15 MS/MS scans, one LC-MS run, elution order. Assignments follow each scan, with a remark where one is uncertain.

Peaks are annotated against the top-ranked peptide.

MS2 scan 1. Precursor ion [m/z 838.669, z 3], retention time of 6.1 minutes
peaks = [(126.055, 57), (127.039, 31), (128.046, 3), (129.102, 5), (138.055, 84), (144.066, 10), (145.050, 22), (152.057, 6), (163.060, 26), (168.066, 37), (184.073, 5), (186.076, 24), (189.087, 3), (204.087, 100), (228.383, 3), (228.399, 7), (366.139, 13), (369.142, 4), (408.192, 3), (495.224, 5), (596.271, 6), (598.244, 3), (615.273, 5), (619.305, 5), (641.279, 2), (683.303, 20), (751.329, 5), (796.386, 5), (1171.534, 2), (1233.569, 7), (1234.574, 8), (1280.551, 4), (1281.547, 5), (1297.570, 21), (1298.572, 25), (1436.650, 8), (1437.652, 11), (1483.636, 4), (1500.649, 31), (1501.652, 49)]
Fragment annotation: 204.087 -> oxonium HexNAc | 138.055 -> oxonium HexNAc fragment | 1501.652 -> Y1 M+1 | 168.066 -> oxonium HexNAc-2H2O | 1500.649 -> Y1 | 1298.572 -> Y0 M+1 | 186.076 -> oxonium HexNAc-H2O | 1297.570 -> Y0 | 683.303 -> y6 | 366.139 -> oxonium HexHexNAc | 144.066 -> oxonium HexNAc fragment | 596.271 -> y5 | 619.305 -> y6-CH4SO | 495.224 -> y4 | 615.273 -> b6 | 796.386 -> y7 | 129.102 -> y1-H2O | 598.244 -> b6-NH3 | 408.192 -> y3 | 189.087 -> a2
Assignment: DTNGN(HexNAc2Hex5)ISTSNM(ox)K (prob. 90%)
Formula: C95H160N18O58S
Cleavages seen: 5 of 11
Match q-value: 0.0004
Order not fixed by the main ion series: D1-N5, N10-K12

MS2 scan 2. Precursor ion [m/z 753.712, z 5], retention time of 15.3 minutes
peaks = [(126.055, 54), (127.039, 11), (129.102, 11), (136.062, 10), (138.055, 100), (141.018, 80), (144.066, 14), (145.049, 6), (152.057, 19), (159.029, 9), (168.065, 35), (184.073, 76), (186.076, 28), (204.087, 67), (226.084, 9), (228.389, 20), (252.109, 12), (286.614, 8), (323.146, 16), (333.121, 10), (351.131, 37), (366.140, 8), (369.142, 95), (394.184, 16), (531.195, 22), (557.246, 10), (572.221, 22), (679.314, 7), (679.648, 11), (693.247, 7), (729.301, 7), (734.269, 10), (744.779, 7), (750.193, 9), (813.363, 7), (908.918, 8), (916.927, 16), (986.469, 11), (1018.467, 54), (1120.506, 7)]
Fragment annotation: 138.055 -> oxonium HexNAc fragment | 204.087 -> oxonium HexNAc | 1018.467 -> Y1++ | 168.065 -> oxonium HexNAc-2H2O | 186.076 -> oxonium HexNAc-H2O | 394.184 -> b5 | 323.146 -> b4 | 916.927 -> Y0++ | 144.066 -> oxonium HexNAc fragment | 252.109 -> b3 | 679.648 -> Y1+++ M+1 | 129.102 -> y1-H2O | 557.246 -> b6 | 366.140 -> oxonium HexHexNAc | 679.314 -> Y1+++ | 813.363 -> b9
Assignment: GGHAAYGQAVNYHM(ox)VNK carrying about 1931 Da of N-glycan of unsettled composition, taking the precursor as the M+1 isotope peak (prob. 90%)

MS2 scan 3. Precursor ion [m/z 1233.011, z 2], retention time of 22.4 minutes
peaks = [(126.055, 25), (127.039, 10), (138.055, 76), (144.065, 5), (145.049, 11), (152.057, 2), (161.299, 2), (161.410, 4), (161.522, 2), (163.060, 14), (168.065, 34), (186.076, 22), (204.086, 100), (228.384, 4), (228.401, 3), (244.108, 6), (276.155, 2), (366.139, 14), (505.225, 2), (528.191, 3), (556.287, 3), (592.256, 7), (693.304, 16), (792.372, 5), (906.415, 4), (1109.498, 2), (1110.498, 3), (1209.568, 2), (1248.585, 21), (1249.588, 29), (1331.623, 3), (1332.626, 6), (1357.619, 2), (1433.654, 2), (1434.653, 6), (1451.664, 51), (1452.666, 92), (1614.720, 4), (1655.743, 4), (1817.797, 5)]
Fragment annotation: 204.086 -> oxonium HexNAc | 138.055 -> oxonium HexNAc fragment | 1451.664 -> Y1 | 168.065 -> oxonium HexNAc-2H2O | 1249.588 -> Y0 M+1 | 186.076 -> oxonium HexNAc-H2O | 1248.585 -> Y0 | 693.304 -> y6 | 366.139 -> oxonium HexHexNAc | 592.256 -> y5 | 244.108 -> b2 | 144.065 -> oxonium HexNAc fragment | 792.372 -> y7 | 906.415 -> y8 | 556.287 -> b5 | 528.191 -> oxonium Hex2HexNAc | 505.225 -> y4 | 276.155 -> y2
Assignment: GWVN(HexNAc2Hex5)VTSNDEK (prob. 90%)
Formula: C99H157N17O55
Cleavages seen: 7 of 10
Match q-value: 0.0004
Order not fixed by the main ion series: G1-W2, N8-D9, E10-K11

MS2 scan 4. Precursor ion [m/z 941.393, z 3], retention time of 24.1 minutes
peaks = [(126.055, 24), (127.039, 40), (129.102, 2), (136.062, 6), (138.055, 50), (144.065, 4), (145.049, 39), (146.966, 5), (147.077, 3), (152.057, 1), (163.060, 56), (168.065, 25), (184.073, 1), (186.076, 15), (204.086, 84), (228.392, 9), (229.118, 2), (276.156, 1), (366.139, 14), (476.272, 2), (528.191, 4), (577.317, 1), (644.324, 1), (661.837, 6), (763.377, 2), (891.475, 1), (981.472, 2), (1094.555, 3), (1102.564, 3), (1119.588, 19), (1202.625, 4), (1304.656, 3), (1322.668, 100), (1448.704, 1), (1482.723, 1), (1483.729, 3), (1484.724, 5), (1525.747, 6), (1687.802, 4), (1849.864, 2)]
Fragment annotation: 1322.668 -> Y1 | 204.086 -> oxonium HexNAc | 138.055 -> oxonium HexNAc fragment | 168.065 -> oxonium HexNAc-2H2O | 1119.588 -> Y0 | 186.076 -> oxonium HexNAc-H2O | 366.139 -> oxonium HexHexNAc | 1525.747 -> Y2 | 661.837 -> Y1++ | 1687.802 -> Y3 | 144.065 -> oxonium HexNAc fragment | 528.191 -> oxonium Hex2HexNAc | 763.377 -> Y2++ | 476.272 -> y4 | 1849.864 -> Y4 | 129.102 -> y1-H2O | 229.118 -> b2 | 577.317 -> y5 | 891.475 -> y8 | 276.156 -> y2 | 644.324 -> b6
Assignment: LDISN(HexNAc2Hex8)TSIEK (prob. 90%)
Formula: C111H188N14O69
Cleavages seen: 4 of 9
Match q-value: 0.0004
Order not fixed by the main ion series: L1-D2, I3-N5, S7-I8, E9-K10

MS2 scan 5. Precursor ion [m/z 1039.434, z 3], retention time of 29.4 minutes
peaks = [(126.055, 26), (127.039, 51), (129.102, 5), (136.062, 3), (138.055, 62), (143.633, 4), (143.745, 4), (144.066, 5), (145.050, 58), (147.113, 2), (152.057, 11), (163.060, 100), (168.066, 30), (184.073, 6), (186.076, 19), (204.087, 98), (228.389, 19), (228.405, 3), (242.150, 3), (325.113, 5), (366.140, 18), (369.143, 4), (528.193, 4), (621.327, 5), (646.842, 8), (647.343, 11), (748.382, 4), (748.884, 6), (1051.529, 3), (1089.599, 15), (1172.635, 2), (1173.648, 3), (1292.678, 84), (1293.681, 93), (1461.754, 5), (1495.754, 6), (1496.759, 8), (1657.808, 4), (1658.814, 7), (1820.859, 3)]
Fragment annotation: 204.087 -> oxonium HexNAc | 1293.681 -> Y1 M+1 | 1292.678 -> Y1 | 138.055 -> oxonium HexNAc fragment | 168.066 -> oxonium HexNAc-2H2O | 186.076 -> oxonium HexNAc-H2O | 366.140 -> oxonium HexHexNAc | 1089.599 -> Y0 | 647.343 -> Y1++ M+1 | 646.842 -> Y1++ | 1496.759 -> Y2 M+1 | 1658.814 -> Y3 M+1 | 1495.754 -> Y2 | 748.884 -> Y2++ M+1 | 129.102 -> y1-H2O | 621.327 -> y5 | 144.066 -> oxonium HexNAc fragment | 528.193 -> oxonium Hex2HexNAc | 748.382 -> Y2++ | 1657.808 -> Y3 | 242.150 -> b2 | 147.113 -> y1
Assignment: IQN(HexNAc2Hex10)LTMIEK (prob. 90%)
Formula: C123H210N14O75S
Cleavages seen: 3 of 8
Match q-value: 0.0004
Order not fixed by the main ion series: I1-Q2, N3-L4, T5-E8

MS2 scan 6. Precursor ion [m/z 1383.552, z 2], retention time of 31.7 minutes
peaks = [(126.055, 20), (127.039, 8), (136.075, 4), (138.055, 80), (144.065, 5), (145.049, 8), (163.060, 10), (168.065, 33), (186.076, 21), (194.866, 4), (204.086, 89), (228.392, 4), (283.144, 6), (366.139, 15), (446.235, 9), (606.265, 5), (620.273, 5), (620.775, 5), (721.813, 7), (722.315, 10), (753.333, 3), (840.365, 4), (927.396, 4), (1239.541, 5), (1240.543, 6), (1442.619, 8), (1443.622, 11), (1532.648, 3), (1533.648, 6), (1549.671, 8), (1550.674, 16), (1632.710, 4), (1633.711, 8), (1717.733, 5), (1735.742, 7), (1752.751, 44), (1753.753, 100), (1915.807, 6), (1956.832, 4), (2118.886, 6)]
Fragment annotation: 204.086 -> oxonium HexNAc | 138.055 -> oxonium HexNAc fragment | 1752.751 -> Y1 | 168.065 -> oxonium HexNAc-2H2O | 186.076 -> oxonium HexNAc-H2O | 1550.674 -> Y0 M+1 | 366.139 -> oxonium HexHexNAc | 446.235 -> y4 | 1549.671 -> Y0 | 283.144 -> a2 | 1240.543 -> y11 M+1 | 1239.541 -> y11 | 620.775 -> y11++ M+1 | 144.065 -> oxonium HexNAc fragment | 620.273 -> y11++ | 606.265 -> y5 | 927.396 -> y8 | 840.365 -> y7 | 136.075 -> immonium Y | 753.333 -> y6
Assignment: YFPTN(HexNAc2Hex5)SSFC(cam)PSSR (prob. 90%)
Formula: C114H172N20O57S
Cleavages seen: 6 of 12
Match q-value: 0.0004
Order not fixed by the main ion series: Y1-F2, P3-N5, P10-R13

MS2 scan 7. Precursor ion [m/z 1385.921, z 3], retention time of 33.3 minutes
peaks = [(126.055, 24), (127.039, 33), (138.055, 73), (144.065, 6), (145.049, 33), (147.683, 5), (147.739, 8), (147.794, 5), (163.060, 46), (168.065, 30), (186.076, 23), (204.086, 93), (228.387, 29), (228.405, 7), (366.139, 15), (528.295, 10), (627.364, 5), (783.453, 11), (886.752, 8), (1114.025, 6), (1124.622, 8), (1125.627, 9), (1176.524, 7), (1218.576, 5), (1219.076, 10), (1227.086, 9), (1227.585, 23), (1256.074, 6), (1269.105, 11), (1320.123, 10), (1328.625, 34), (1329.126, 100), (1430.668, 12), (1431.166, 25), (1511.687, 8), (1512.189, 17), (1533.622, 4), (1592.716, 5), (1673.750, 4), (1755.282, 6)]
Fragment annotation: nothing assigned
Assignment: none found

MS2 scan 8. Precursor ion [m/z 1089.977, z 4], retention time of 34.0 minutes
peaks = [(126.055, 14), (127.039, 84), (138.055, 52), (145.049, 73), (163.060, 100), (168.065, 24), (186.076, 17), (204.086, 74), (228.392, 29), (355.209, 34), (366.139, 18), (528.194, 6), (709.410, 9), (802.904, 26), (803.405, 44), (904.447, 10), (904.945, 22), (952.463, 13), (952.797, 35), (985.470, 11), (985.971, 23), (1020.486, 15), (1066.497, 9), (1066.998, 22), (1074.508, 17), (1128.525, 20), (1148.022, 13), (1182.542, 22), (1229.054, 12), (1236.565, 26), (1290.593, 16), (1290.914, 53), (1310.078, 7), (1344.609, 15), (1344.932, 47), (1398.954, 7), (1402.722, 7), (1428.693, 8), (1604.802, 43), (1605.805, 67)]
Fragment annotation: nothing assigned
Assignment: unidentified

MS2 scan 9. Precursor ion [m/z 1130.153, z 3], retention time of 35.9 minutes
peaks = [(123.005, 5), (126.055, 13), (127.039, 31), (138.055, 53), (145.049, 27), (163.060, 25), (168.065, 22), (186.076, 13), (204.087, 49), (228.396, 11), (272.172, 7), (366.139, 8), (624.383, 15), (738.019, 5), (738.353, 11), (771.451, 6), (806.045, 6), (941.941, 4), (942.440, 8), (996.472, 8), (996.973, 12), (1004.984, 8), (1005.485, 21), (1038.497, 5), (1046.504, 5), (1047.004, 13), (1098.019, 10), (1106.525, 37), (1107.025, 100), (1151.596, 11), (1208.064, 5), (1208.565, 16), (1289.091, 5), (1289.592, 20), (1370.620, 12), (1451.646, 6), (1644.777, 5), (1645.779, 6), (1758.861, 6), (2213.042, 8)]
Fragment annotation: 1107.025 -> Y1++ M+1 | 138.055 -> oxonium HexNAc fragment | 204.087 -> oxonium HexNAc | 1106.525 -> Y1++ | 168.065 -> oxonium HexNAc-2H2O | 1005.485 -> Y0++ M+1 | 1289.592 -> Y3++ M+1 | 1208.565 -> Y2++ M+1 | 624.383 -> y6 | 186.076 -> oxonium HexNAc-H2O | 1151.596 -> y10 | 738.353 -> Y1+++ M+1 | 366.139 -> oxonium HexHexNAc | 1004.984 -> Y0++ | 272.172 -> y2 | 771.451 -> y7 | 1645.779 -> y14 M+1 | 1289.091 -> Y3++ | 1208.064 -> Y2++ | 738.019 -> Y1+++ | 1644.777 -> y14
Assignment: HN(HexNAc2Hex6)LSQYDHNEFPGVVPR selected as M+1 (prob. 90%)
Formula: C141H215N29O67
Cleavages seen: 5 of 16
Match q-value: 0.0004
Order not fixed by the main ion series: H1-L3, S4-D7, H8-E10, P12-V15, P16-R17

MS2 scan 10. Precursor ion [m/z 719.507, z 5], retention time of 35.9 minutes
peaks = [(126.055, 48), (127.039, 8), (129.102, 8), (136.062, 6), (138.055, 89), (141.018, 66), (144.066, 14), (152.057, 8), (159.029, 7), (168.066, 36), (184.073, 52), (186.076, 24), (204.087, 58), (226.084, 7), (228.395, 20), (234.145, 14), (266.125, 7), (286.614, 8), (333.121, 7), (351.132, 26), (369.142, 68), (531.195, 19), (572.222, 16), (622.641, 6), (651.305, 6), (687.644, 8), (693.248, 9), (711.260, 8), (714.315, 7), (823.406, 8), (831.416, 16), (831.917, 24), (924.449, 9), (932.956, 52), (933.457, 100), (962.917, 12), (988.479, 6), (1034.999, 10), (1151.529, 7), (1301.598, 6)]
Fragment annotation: nothing assigned
Assignment: none found

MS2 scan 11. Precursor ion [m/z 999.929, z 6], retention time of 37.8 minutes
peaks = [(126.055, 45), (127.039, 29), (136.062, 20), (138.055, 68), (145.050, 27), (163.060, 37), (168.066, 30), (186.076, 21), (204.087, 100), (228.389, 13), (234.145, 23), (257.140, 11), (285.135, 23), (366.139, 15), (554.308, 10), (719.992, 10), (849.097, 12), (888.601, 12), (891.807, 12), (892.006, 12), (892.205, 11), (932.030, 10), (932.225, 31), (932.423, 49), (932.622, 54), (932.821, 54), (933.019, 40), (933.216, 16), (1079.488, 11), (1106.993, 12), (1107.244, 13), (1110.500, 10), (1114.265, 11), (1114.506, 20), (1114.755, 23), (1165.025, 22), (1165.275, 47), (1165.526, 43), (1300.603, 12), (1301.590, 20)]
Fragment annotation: nothing assigned
Assignment: no confident match

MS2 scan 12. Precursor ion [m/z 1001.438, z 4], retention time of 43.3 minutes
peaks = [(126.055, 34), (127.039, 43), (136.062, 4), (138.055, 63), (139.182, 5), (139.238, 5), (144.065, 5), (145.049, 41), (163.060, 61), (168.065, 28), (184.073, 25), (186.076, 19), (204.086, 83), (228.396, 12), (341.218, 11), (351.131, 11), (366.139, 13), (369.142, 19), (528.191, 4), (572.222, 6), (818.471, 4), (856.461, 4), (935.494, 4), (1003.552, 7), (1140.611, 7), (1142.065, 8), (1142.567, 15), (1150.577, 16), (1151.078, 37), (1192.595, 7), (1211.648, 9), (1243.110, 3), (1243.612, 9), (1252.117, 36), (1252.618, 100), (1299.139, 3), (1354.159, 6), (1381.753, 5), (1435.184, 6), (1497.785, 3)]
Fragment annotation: 1252.618 -> Y1++ M+1 | 204.086 -> oxonium HexNAc | 138.055 -> oxonium HexNAc fragment | 1151.078 -> Y0++ M+1 | 1252.117 -> Y1++ | 168.065 -> oxonium HexNAc-2H2O | 186.076 -> oxonium HexNAc-H2O | 1150.577 -> Y0++ | 366.139 -> oxonium HexHexNAc | 1211.648 -> y12 | 1003.552 -> y10 | 1140.611 -> y11 | 144.065 -> oxonium HexNAc fragment | 1381.753 -> y14 | 818.471 -> y8 | 528.191 -> oxonium Hex2HexNAc
Assignment: STENGTLTDAVAHNAGSLTITAR, glycosylated (about 1703 Da of glycan, composition uncertain) (prob. 90%)

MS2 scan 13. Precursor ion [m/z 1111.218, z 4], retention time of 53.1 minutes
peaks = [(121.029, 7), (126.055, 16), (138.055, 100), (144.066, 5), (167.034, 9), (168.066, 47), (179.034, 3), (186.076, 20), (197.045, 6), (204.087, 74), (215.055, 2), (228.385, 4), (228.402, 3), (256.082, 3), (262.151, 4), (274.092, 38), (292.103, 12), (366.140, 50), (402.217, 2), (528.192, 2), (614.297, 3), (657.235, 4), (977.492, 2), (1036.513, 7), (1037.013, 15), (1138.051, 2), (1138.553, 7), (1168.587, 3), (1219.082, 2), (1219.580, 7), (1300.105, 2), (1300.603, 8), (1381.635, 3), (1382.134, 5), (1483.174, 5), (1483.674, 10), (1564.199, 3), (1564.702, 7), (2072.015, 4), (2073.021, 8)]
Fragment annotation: 138.055 -> oxonium HexNAc fragment | 204.087 -> oxonium HexNAc | 366.140 -> oxonium HexHexNAc | 168.066 -> oxonium HexNAc-2H2O | 274.092 -> oxonium NeuAc-H2O | 186.076 -> oxonium HexNAc-H2O | 1037.013 -> Y1++ M+1 | 292.103 -> oxonium NeuAc | 2073.021 -> Y1 M+1 | 1036.513 -> Y1++ | 144.066 -> oxonium HexNAc fragment | 262.151 -> y2 | 657.235 -> oxonium HexHexNAcNeuAc | 2072.015 -> Y1 | 614.297 -> b5 | 1168.587 -> b10 | 1138.051 -> Y2++ | 528.192 -> oxonium Hex2HexNAc | 402.217 -> b3 | 1300.105 -> Y4++ | 1219.082 -> Y3++
Assignment: KLC(cam)PDC(cam)PLLAPLNDSR plus an N-glycan near 2571 Da; its composition is open, taking the precursor as the M+2 isotope peak (prob. 90%)

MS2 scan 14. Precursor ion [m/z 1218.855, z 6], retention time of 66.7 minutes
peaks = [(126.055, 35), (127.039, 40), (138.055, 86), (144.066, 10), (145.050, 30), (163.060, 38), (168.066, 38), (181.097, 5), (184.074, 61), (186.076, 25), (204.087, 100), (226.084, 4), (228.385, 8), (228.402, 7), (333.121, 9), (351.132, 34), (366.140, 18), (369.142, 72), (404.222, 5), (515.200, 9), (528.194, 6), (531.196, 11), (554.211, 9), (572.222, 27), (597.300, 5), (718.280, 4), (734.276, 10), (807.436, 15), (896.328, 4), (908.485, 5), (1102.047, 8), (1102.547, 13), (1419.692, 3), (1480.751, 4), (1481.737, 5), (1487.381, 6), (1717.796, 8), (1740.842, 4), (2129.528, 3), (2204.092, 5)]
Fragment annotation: nothing assigned
Assignment: no peptide assigned

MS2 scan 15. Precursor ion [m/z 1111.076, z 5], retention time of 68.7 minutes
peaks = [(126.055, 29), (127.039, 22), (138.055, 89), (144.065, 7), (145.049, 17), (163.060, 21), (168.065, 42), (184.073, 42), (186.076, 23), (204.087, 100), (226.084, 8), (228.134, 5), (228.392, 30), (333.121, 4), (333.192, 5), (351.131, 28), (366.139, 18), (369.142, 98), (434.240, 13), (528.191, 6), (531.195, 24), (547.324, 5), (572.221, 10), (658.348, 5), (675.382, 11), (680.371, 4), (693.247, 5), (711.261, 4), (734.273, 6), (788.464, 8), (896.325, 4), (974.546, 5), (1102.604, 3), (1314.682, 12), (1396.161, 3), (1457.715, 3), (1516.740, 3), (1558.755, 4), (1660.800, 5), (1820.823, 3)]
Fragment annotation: nothing assigned
Assignment: no confident match

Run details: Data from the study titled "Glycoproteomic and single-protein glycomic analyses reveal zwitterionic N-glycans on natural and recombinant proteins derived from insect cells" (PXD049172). Organisms in this study: Spodoptera frugiperda and Trichoplusia ni. Qualitative glycoproteomic survey of the native N-glycoproteome of insect cell lines used for recombinant protein production, looking for non-human glycan features such as phosphorylcholine and glucuronic acid. Whole-cell tryptic digests were enriched for glycopeptides by ion-pairing HILIC, and individual fractions were analysed by LC-MS/MS. These runs are fractions of a single pooled Sf9 sample. The sample: strain: Sf9; material: whole cell lysate; medium: IPL-41 medium without additives; time: 4 days; extract: tryptic glycopeptides, IP-HILIC enriched; fraction: IP-HILIC fraction 37. Digestion enzyme: trypsin. The measurements were made on Orbitrap Exploris 480.